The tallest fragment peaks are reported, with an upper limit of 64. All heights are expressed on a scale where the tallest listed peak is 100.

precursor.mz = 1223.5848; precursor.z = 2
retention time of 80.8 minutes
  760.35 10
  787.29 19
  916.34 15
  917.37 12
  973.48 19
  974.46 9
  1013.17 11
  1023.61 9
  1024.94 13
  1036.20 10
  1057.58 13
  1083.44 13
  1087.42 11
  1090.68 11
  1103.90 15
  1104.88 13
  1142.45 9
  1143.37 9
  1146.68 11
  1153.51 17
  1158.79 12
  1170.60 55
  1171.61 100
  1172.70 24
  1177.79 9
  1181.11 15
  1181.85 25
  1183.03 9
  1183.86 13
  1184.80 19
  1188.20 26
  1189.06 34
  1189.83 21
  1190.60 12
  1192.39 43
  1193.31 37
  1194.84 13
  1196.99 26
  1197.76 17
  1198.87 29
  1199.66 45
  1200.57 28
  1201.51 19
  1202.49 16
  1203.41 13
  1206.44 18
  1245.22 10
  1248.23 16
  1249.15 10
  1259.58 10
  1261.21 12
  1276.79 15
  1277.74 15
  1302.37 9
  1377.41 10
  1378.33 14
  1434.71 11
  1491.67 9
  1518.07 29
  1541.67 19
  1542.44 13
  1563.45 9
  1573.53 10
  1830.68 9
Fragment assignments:
787.29 y(6)
973.48 y(8)
974.46 y(8) iso1
1087.42 b(10)
1188.20 y(21)²⁺
ID: AQEAC(cam)GPLEMDSALSVVQNLE(cam)K (0.25); else (cam)-AQEAC(cam)GPLEMDSALSVVQNLEK (0.05)
Positional isomers that this scan does not fully resolve.

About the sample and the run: Proteins were proteolysed with trypsin. The data were collected using CID fragmentation. The fragment scans are low resolution (about ±0.5 m/z).